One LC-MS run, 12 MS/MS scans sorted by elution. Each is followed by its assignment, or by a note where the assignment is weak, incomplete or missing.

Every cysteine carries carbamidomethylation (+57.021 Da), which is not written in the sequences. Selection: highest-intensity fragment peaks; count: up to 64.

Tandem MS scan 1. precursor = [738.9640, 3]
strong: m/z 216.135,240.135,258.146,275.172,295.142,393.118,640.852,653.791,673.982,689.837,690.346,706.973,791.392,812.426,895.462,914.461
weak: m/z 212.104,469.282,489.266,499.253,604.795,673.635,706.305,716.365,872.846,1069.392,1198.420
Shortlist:
  S[Phospho]RTS[Phospho]TEESEEKTSNDVQK (doubtful)
  S[Phospho]RTST[Phospho]EESEEKTSNDVQK (doubtful)
  SRTS[Phospho]TEES[Phospho]EEKTSNDVQK (doubtful)
  SRTS[Phospho]T[Phospho]EESEEKTSNDVQK (doubtful)
The peaks do not settle the modification site.
Assigned peaks, taking the likeliest candidate:
258.146  y2-NH3+
275.172  y2+
489.266  y4+
690.346  y6+
706.305  prec-H3PO4+++
791.392  y7+
1069.392  b9-H3PO4+
1198.420  b10-H3PO4+

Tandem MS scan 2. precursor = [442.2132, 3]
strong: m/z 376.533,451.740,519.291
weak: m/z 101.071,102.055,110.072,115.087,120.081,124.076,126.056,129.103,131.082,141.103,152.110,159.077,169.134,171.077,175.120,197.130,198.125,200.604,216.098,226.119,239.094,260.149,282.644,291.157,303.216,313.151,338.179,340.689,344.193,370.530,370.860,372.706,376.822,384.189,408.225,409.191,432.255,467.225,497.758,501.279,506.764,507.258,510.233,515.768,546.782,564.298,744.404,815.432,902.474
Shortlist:
  VPQSAGS[Phospho]VSEKR (confident)
Theoretical neutral mass: 1323.6184 Da
Share of listed intensity explained: 44%
Protein's organism: Caenorhabditis elegans
Assigned peaks:
101.071  Imm-Q
102.055  Imm-E
152.110  y2++
169.134  a2+
175.120  y1+
197.130  b2+
216.098  internal-SAG
260.149  y4++
303.216  y2+
313.151  internal-PQS
344.193  y6-H3PO4++
372.706  y7-H3PO4++
384.189  internal-PQSA
408.225  y8-H3PO4++
409.191  y11+++
432.255  y3+
451.740  y9-H3PO4++
501.279  y4-H2O+
515.768  y10-H3PO4++
519.291  y4+
564.298  y11-H3PO4++
744.404  y7-H3PO4+
815.432  y8-H3PO4+
902.474  y9-H3PO4+

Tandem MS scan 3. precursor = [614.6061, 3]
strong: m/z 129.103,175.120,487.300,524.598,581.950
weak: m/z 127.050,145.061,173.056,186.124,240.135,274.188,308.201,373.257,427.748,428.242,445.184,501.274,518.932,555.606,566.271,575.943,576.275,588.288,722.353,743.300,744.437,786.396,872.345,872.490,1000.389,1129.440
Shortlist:
  GDES[Phospho]RSEEQEKNVVR (tentative)
  GDESRS[Phospho]EEQEKNVVR (tentative)
The peaks do not settle the modification site.
Protein's organism: Caenorhabditis elegans
Assigned peaks, taking the likeliest candidate:
145.061  a2+
173.056  b2+
175.120  y1+
274.188  y2+
308.201  y5++
373.257  y3+
427.748  y7-H2O++
428.242  y7-NH3++
487.300  y4+
501.274  y8++
581.950  prec-H3PO4+++
743.300  b7-H3PO4+
744.437  y6+
786.396  y13-H3PO4++
872.345  b8-H3PO4+
872.490  y7+
1129.440  b10-H3PO4+

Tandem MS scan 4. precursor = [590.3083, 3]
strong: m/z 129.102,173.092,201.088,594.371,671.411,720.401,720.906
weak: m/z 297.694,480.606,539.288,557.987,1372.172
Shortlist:
  AEEPVKRPST[Phospho]PPKPR (tentative)
  AEEPVKRPS[Phospho]TPPKPR (doubtful)
The peaks do not settle the modification site.
Assigned peaks, taking the likeliest candidate:
173.092  a2+
201.088  b2+
297.694  y5++
539.288  b10-H3PO4++
594.371  y5+
671.411  y12-H3PO4++
720.401  y12++
720.906  y12++ isotope

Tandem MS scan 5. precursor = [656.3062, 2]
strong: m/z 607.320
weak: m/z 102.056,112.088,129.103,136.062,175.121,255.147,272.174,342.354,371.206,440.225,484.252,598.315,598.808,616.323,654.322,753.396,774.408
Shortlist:
  RVDS[Phospho]ATGSVSPR (leaning)
  RVDSATGSVS[Phospho]PR (doubtful)
The peaks do not settle the modification site.
Protein's organism: Caenorhabditis elegans
Assigned peaks, taking the likeliest candidate:
112.088  Imm-R-NH3
175.121  y1+
255.147  y2-NH3+
272.174  y2+
371.206  b3+
440.225  b4-H3PO4+
607.320  prec-H3PO4++
774.408  y8+

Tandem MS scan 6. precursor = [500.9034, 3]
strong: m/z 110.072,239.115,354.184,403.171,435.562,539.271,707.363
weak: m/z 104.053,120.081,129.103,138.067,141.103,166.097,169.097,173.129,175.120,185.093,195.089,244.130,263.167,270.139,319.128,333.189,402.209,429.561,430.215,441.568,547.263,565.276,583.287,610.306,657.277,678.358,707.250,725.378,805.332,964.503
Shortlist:
  HTTVGSIPAHS[Phospho]TGR (fairly confident)
Theoretical neutral mass: 1499.6882 Da
Share of listed intensity explained: 74%
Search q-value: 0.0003
Protein's organism: Caenorhabditis elegans
Assigned peaks:
110.072  Imm-H
141.103  internal-PA-CO
169.097  internal-PA
175.120  y1+
239.115  b2+
244.130  internal-VGS
270.139  y5-H3PO4++
319.128  y5++
333.189  y3+
354.184  y7-H3PO4++
402.209  y4-H3PO4+
403.171  y7++
539.271  y5-H3PO4+
565.276  b6-H2O+
583.287  b6+
610.306  y6-H3PO4+
678.358  b7-H2O+
707.363  y7-H3PO4+
805.332  y7+
964.503  y10-H3PO4+

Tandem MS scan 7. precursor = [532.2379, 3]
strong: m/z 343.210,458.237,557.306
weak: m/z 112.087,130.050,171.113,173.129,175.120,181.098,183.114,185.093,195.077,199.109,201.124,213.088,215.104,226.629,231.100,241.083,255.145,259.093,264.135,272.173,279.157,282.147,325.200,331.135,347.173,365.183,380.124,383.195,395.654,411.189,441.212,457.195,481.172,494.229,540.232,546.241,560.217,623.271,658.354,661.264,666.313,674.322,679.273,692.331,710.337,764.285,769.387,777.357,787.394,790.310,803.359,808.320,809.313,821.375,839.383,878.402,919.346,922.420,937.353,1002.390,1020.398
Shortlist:
  T[Phospho]PTTPTEETVDAPR (tentative)
  TPT[Phospho]TPTEETVDAPR (tentative)
  TPTT[Phospho]PTEETVDAPR (doubtful)
The peaks do not settle the modification site.
Assigned peaks, taking the likeliest candidate:
112.087  Imm-R-NH3
171.113  internal-PT-CO
173.129  internal-TV-CO
175.120  y1+
181.098  b2-H3PO4+
183.114  internal-TV-H2O
199.109  internal-PT
201.124  internal-TV
213.088  internal-TE-H2O
215.104  internal-VD
231.100  internal-TE
241.083  internal-EE-H2O
255.145  y2-NH3+
259.093  internal-EE
272.173  y2+
279.157  y5++
282.147  b3-H3PO4+
325.200  y3-H2O+
343.210  y3+
380.124  b3+
383.195  b4-H3PO4+
441.212  y4-NH3+
457.195  internal-PTEE
458.237  y4+
481.172  b4+
557.306  y5+
560.217  b5-H2O+
658.354  y6+
661.264  b6-H2O+
679.273  b6+
710.337  b7-H3PO4+
769.387  y7-H2O+
787.394  y7+
790.310  b7-H2O+
808.320  b7+
839.383  b8-H3PO4+
919.346  b8-H2O+
937.353  b8+
1020.398  b9-H2O+

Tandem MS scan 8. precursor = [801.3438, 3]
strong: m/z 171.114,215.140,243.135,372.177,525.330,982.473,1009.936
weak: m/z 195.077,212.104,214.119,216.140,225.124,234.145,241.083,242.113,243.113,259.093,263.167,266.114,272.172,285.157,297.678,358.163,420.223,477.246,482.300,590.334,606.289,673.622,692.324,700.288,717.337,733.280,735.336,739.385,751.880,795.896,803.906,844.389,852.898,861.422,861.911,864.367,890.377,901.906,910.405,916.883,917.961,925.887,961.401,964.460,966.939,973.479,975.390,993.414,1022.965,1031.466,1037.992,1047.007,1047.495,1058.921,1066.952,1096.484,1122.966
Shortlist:
  IEELDENS[Phospho]DTDLQKS[Phospho]PRPR (confident)
Theoretical neutral mass: 2401.0200 Da
Share of listed intensity explained: 45%
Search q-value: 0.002
Protein's organism: Caenorhabditis elegans
Assigned peaks:
215.140  a2+
225.124  b2-H2O+
241.083  internal-EE-H2O
243.135  b2+
259.093  internal-EE
263.167  y4++
272.172  y2+
297.678  y5-H3PO4++
358.163  internal-ELD
372.177  b3+
482.300  y8-H3PO4++
525.330  y4+
590.334  y10-H3PO4++
692.324  y5+
852.898  y14-H3PO4++
890.377  b15-H3PO4++
910.405  y15-H3PO4++
966.939  y16-H3PO4++
1031.466  y17-H3PO4++

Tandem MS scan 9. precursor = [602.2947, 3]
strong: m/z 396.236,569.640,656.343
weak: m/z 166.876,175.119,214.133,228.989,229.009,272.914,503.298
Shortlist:
  RGLS[Phospho]PERPDVDLTNR (fairly confident)
Theoretical neutral mass: 1803.8629 Da
Share of listed intensity explained: 80%
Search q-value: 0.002
Protein's organism: Caenorhabditis elegans
Assigned peaks:
175.119  y1+
214.133  b2+
396.236  b4-H3PO4+
503.298  y4+
569.640  prec-H3PO4+++
656.343  y11++

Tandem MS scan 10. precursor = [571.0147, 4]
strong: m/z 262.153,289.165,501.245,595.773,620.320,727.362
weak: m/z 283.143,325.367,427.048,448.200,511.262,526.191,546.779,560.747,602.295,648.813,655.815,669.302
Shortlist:
  RQIS[Phospho]PDRADAFVDQTPDNR (fairly confident)
Theoretical neutral mass: 2280.0284 Da
Share of listed intensity explained: 67%
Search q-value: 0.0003
Protein's organism: Caenorhabditis elegans
Assigned peaks:
289.165  y2+
501.245  y4+
511.262  b9-H3PO4++
546.779  b10-H3PO4++
595.773  b10++
602.295  y5+
620.320  b11-H3PO4++
669.302  b11++
727.362  b13-H3PO4++

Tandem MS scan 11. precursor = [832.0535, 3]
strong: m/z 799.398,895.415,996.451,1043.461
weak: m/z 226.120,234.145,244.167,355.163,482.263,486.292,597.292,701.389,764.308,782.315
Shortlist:
  RNSS[Phospho]ASVISATSEKGENVDTFSK (doubtful)
  RNS[Phospho]SASVISATSEKGENVDTFSK (doubtful)
  RNSSAS[Phospho]VISATSEKGENVDTFSK (doubtful)
The peaks do not settle the modification site.
Protein's organism: Caenorhabditis elegans
Assigned peaks, taking the likeliest candidate:
234.145  y2+
482.263  y4+
597.292  y5+
764.308  b7-H2O+
782.315  b7+
799.398  prec-H3PO4+++
895.415  b8+
996.451  y9+

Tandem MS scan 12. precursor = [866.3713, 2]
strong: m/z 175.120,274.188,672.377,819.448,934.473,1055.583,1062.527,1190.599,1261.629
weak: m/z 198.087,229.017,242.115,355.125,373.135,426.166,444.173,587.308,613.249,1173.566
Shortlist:
  SDS[Phospho]TAQQDFGNNIVR (tentative)
  S[Phospho]DSTAQQDFGNNIVR (tentative)
  SDST[Phospho]AQQDFGNNIVR (doubtful)
The peaks do not settle the modification site.
Protein's organism: Caenorhabditis elegans
Assigned peaks, taking the likeliest candidate:
175.120  y1+
274.188  y2+
373.135  b4-H3PO4+
444.173  b5-H3PO4+
672.377  y6+
819.448  y7+
934.473  y8+
1062.527  y9+
1173.566  y10-NH3+
1190.599  y10+
1261.629  y11+

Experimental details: Taxonomy: Caenorhabditis elegans. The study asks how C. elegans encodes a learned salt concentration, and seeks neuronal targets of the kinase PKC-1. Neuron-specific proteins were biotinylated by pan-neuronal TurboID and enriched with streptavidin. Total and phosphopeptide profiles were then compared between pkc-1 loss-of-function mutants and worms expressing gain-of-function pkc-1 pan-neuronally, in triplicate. Experimental condition: material: whole animals, neuronal proteins labelled by TurboID; genotype: pan-neuronal pkc-1(A160E) gain of function; pan-neuronal TurboID; time: young adult; extract: streptavidin-enriched proteins, phosphopeptides. Enzyme used for proteolysis: trypsin. MS2 spectra: HCD, acquired on Q Exactive HF.